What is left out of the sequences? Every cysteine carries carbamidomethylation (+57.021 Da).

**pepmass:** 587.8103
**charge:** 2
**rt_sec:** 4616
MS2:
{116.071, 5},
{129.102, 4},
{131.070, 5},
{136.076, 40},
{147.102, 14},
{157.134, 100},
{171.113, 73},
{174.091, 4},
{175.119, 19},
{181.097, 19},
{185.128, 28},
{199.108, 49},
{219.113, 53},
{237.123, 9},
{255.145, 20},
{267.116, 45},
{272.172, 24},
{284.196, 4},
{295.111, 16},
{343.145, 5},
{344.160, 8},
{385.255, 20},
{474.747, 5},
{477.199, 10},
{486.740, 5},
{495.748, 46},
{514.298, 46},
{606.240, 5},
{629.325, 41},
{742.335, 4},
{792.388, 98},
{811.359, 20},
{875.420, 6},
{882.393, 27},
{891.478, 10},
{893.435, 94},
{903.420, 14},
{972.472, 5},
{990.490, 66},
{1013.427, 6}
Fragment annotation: 136.08: Imm-Y, 157.13: a2, 171.11: int(PT-28), 175.12: y1, 181.10: int(PT-18), 185.13: b2, 199.11: int(PT), 255.15: y2-17, 272.17: y2, 385.26: y3, 477.20: int(PTYD), 486.74: y8-18^2, 495.75: y8^2, 514.30: y4, 606.24: int(PTYDE), 629.33: y5, 792.39: y6, 875.42: y7-18, 893.44: y7, 972.47: y8-18, 990.49: y8
Top hit: AIPTYDELPR
ID confidence: secure
Monoisotopic mass: 1173.6030 Da
Measured neutral mass: 1173.606 Da

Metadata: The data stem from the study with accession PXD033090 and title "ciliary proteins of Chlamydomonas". Species: Chlamydomonas reinhardtii. Sample details: strain: 21gr (CC-1690, mt+); genotype: wild type; material: cilia. enzyme=trypsin. Note that the data were acquired on Q Exactive HF with HCD fragmentation.